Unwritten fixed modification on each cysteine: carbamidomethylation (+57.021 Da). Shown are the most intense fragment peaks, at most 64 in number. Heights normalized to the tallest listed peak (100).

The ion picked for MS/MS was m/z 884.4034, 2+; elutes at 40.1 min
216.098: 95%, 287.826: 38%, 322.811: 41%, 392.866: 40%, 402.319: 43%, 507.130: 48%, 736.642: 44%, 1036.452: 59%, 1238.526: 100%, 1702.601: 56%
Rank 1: TNTNVTTSEDNNTTQK (60%) / something else (40%)
Explained peaks:
y9	1036.452
y11	1238.526
b2	216.098

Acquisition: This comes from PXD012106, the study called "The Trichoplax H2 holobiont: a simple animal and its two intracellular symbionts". Sample organism: Trichoplax sp. H2. Sample conditions: material: whole animals. The proteins underwent trypsin digestion. Instrument: Q Exactive (fragmentation by HCD).